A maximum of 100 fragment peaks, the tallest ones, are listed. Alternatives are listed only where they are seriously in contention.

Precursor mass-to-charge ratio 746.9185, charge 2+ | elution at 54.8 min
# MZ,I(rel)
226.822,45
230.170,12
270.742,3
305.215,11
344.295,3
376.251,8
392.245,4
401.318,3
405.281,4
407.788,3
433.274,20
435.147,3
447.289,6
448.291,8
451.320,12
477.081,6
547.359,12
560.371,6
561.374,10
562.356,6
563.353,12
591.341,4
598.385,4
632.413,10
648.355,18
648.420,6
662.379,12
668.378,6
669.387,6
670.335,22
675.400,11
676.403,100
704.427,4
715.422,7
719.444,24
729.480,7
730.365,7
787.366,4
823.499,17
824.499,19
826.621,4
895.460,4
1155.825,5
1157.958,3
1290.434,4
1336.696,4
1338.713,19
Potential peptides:
* [TMTpro]-SYDPQFK[TMTpro], probability 90%
Modifications: a TMTpro tag on the N-terminus and a TMTpro tag on K7 | Formula: C57[13C]14H107N11[15N]4O19 | Error: +0.4 ppm | Matched intensity: 13% | Bonds covered: 4 of 6 | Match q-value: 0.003 | Source protein: Uncharacterized protein (Bd1249, Q6MNK2) | Residues: 141-147 | Organism: Bdellovibrio bacteriovorus | Observed mass: 1491.822 Da | Residues the ladder does not order: Y2-D3, P4-Q5
Fragment matches:
* 305.215 = cleaved tag
* 392.245 = b1
* 451.320 = y1
* 598.385 = y2
* 670.335 = b3
* 823.499 = y4

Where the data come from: Species: Bdellovibrio bacteriovorus HD100. Experimental condition: strain: HD100 and K-12 MG1655; material: cell pellet; genotype: wild type; medium: Ca/HEPES buffer. Digestion was done with trypsin. Mass spectrometer used: Orbitrap Fusion Lumos.